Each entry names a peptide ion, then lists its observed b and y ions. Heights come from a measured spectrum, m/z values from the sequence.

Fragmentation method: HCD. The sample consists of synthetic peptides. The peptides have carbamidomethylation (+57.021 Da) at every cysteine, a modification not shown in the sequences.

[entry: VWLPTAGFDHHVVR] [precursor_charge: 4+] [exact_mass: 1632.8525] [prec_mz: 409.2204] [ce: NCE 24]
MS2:
175.119; 1097 [y_1] / 187.132; 152 [y_3++] / 255.661; 733 [y_4++] / 274.187; 520 [y_2] / 286.155; 4121 [b_2] / 303.828; 405 [y_7+++]
322.835; 1313 [y_8+++] / 324.190; 3875 [y_5++] / 346.514; 897 [y_9+++] / 373.256; 1233 [y_3] / 380.197; 471 [y_10+++] / 381.704; 1996 [y_6++]
399.239; 3860 [b_3] / 412.548; 2808 [y_11+++] / 450.242; 701 [y_12+++] / 455.238; 1824 [y_7++] / 483.749; 10000 [y_8++] / 496.292; 532 [b_4]
510.315; 2151 [y_4] / 519.267; 7954 [y_9++] / 569.791; 1965 [y_10++] / 597.340; 506 [b_5] / 618.318; 3015 [y_11++] / 647.374; 711 [y_5]
762.401; 569 [y_6] / 1037.528; 163 [y_9]
END

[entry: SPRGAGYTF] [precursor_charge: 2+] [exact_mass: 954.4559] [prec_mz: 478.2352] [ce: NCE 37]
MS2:
166.086; 10000 [y_1] / 185.092; 182 [b_2] / 263.640; 56 [b_6++] / 267.134; 2935 [y_2] / 341.193; 947 [b_3] / 345.172; 80 [b_7++]
395.696; 335 [b_8++] / 398.215; 252 [b_4] / 469.252; 744 [b_5] / 526.273; 4248 [b_6] / 689.337; 4722 [b_7] / 771.378; 58 [y_7]
790.384; 938 [b_8] / 868.431; 23 [y_8]
END

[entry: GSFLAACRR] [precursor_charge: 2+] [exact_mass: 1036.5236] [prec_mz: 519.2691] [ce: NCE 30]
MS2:
145.061; 1381 [b_2] / 175.119; 10000 [y_1] / 281.648; 751 [y_4++] / 292.129; 8857 [b_3] / 317.166; 1804 [y_5++] / 331.220; 1333 [y_2]
373.708; 3181 [y_6++] / 405.213; 3530 [b_4] / 447.242; 4709 [y_7++] / 476.250; 1876 [b_5] / 490.758; 1674 [y_8++] / 491.251; 2369 [y_3]
562.288; 3381 [y_4] / 633.325; 4937 [y_5] / 746.409; 2115 [y_6] / 863.419; 4678 [b_8]
END

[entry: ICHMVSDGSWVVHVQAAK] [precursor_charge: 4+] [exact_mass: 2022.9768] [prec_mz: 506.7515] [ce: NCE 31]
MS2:
147.113; 2583 [y_1] / 206.094; 243 [b_3++] / 218.150; 1721 [y_2] / 271.614; 977 [b_4++] / 274.122; 1544 [b_2] / 289.187; 1842 [y_3]
321.149; 550 [b_5++] / 327.190; 3782 [y_6++] / 346.535; 327 [y_9+++] / 364.665; 616 [b_6++] / 375.545; 157 [y_10+++] / 376.724; 3074 [y_7++]
411.181; 10000 [b_3] / 417.246; 2729 [y_4] / 426.259; 3271 [y_8++] / 450.689; 247 [b_8++] / 494.205; 203 [b_9++] / 516.314; 4104 [y_5]
519.298; 4072 [y_9++] / 542.221; 5327 [b_4] / 562.814; 1527 [y_10++] / 584.295; 511 [y_16+++] / 587.244; 260 [b_10++] / 591.325; 4387 [y_11++]
626.631; 138 [b_17+++] / 636.779; 112 [b_11++] / 637.638; 2377 [y_17+++] / 641.290; 1893 [b_5] / 648.838; 1979 [y_12++] / 653.373; 7490 [y_6]
686.313; 93 [b_12++] / 692.354; 3794 [y_13++] / 728.322; 340 [b_6] / 741.889; 757 [y_14++] / 752.441; 6772 [y_7] / 754.842; 100 [b_13++]
807.409; 555 [y_15++] / 851.510; 3186 [y_8] / 868.406; 356 [b_15++] / 900.370; 503 [b_8] / 987.402; 504 [b_9] / 1037.589; 744 [y_9]
1124.621; 159 [y_10] / 1173.482; 117 [b_10] / 1181.643; 188 [y_11] / 1383.702; 99 [y_13]
END

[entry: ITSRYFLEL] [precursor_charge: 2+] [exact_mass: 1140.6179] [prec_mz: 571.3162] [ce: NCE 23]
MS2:
132.102; 3408 [y_1] / 215.139; 2184 [b_2] / 261.145; 2345 [y_2] / 374.229; 879 [y_3] / 384.706; 651 [b_6++] / 441.248; 1182 [b_7++]
458.272; 425 [b_4] / 505.769; 6123 [b_8++] / 514.774; 240 [y_8++] / 521.297; 156 [y_4] / 621.336; 595 [b_5] / 684.360; 136 [y_5]
768.404; 4067 [b_6] / 840.461; 150 [y_6] / 881.488; 10000 [b_7] / 927.493; 3430 [y_7] / 1010.531; 7358 [b_8] / 1028.541; 2109 [y_8]
END

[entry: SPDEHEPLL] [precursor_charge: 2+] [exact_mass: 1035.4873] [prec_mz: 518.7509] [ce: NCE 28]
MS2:
132.102; 4346 [y_1] / 185.092; 1433 [b_2] / 245.186; 1342 [y_2] / 300.119; 495 [b_3] / 342.239; 2252 [y_3] / 348.135; 1289 [b_6++]
396.662; 10000 [b_7++] / 429.162; 236 [b_4] / 453.204; 3994 [b_8++] / 471.281; 262 [y_4] / 475.235; 4170 [y_8++] / 566.221; 1322 [b_5]
608.340; 266 [y_5] / 695.263; 6572 [b_6] / 737.383; 277 [y_6] / 792.316; 2615 [b_7] / 852.410; 1820 [y_7] / 905.400; 5913 [b_8]
949.463; 345 [y_8]
END

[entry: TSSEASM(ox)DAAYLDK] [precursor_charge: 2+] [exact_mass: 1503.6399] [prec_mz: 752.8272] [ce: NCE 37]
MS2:
147.113; 4067 [y_1] / 189.087; 8574 [b_2] / 262.140; 10000 [y_2] / 276.119; 757 [b_3] / 375.224; 7510 [y_3] / 471.715; 443 [y_8++]
476.199; 418 [b_5] / 515.232; 538 [y_9++] / 538.287; 9053 [y_4] / 609.324; 4927 [y_5] / 680.361; 4575 [y_6] / 795.388; 4099 [y_7]
942.424; 1475 [y_8] / 1029.456; 3115 [y_9] / 1100.493; 2207 [y_10] / 1229.535; 540 [y_11] / 1316.568; 517 [y_12]
END

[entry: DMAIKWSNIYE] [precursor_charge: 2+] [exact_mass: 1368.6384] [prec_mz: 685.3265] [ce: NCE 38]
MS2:
148.060; 9448 [y_1] / 247.075; 7925 [b_2] / 311.124; 7144 [y_2] / 318.112; 10000 [b_3] / 431.196; 1757 [b_4] / 745.370; 1064 [b_6]
832.402; 994 [b_7] / 939.457; 608 [y_7] / 946.445; 1687 [b_8]
END